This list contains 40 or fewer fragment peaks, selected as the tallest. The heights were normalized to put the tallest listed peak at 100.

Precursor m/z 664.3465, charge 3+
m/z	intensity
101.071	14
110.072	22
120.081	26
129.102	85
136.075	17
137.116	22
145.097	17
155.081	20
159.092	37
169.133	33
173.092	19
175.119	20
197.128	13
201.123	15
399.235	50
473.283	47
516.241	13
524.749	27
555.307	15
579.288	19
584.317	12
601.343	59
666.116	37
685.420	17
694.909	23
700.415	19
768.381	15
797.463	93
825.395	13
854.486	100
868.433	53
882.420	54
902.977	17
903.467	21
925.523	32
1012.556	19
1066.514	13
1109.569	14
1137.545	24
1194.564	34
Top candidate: WGDRPVGGGPSAGPVQGLQR (almost certain)
Chemical formula: C86H135N29O26
Precursor error: +2.2 ppm
Intensity explained: 65%
Backbone bonds with an ion: 12 of 19
Protein match: Fas-activated serine/threonine kinase (FASTK, Q14296)
Organism: Homo sapiens
Order taken from the database: G2-G7, G17-Q19
Peak assignments:
854.49,y8
797.46,y7
601.34,y5
882.42,b9
399.24,y7²⁺
473.28,y4
159.09,imm. W
1194.56,b13
169.13,PV-CO internal
925.52,y9
524.75,b11-H2O²⁺
1137.55,b12
155.08,GP internal
175.12,y1
1012.56,y10
700.42,y6
902.98,y19²⁺
555.31,y11²⁺
768.38,b7
101.07,imm. Q
1066.51,b11
197.13,PV internal
825.40,b8
584.32,y5-NH3

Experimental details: Material from Homo sapiens was analysed. Conditions of this sample: extract: whole proteome; method: triplex SILAC (light/medium/heavy), basic reversed-phase fractionation, Q Exactive; silac mix: light DMSO, medium lenalidomide 1 uM, heavy lenalidomide 10 uM; fraction: 05. Digest: trypsin. Frag. method: HCD.